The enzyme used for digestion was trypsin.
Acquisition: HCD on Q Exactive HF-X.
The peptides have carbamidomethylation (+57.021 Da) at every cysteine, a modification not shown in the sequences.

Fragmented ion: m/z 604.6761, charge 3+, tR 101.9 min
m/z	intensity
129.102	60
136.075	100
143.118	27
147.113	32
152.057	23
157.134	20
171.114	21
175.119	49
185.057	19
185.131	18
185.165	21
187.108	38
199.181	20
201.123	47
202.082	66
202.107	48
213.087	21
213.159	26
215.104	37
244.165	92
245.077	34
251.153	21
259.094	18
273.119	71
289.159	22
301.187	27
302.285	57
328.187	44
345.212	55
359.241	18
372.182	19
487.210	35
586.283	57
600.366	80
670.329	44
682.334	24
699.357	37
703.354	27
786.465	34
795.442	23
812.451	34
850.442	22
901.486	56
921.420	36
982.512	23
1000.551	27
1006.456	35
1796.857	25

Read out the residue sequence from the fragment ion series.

At charge 3+, a precursor m/z of 604.6761 gives a neutral mass of 1811.006 Da.

Beginning at water plus a proton (19.018), read the y ions from the C-terminus:
y1 147.113: +128.095 = K
y2 244.165: +97.052 = P
y3 345.212: +101.047 = T
y? 600.366: +255.154 = a mass that would fit R + V
y? 786.465: +186.099 = a mass that would fit W, or S + V
y? 901.486: +115.021 = D
y? 1000.551: +99.065 = V
Whole peptide (MH+) minus the last y ion: 811.46 = an unassigned stretch

b series, read from the N-terminus, starting from a proton (1.007):
b2 202.082: +201.075 = a mass that would fit N + S
b3 273.119: +71.037 = A
b4 372.182: +99.063 = V
b5 487.210: +115.028 = D
b6 586.283: +99.073 = V
b7 699.357: +113.074 = L/I
b8 812.451: +113.094 = L/I

From these steps alone: [201.075]AVDVLLVD[186.099][255.154]TPK. L is written for L/I.

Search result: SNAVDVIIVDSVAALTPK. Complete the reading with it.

The gap of 201.075 is SN, calculated 201.075.
The gap of 186.099 is SV, calculated 186.100.
The gap of 255.154 is AAL, calculated 255.158.
Total: 1811.004 Da calculated, 1811.006 Da from the precursor.

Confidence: almost certain
Matched peaks: 244.165 (y2) | 600.366 (y6) | 273.119 (b3) | 202.082 (b2) | 129.102 (y1-H2O) | 586.283 (b6) | 901.486 (y9) | 345.212 (y3) | 328.187 (y3-NH3) | 187.108 (int. SV) | 699.357 (b7) | 487.210 (b5) | 812.451 (b8) | 786.465 (y8) | 147.113 (y1) | 143.118 (int. AV-CO) | 1000.551 (y10) | 213.159 (int. VI) | 682.334 (b7-NH3) | 185.165 (int. VI-CO) | 171.114 (int. AV) | 185.057 (b2-NH3) | 372.182 (b4)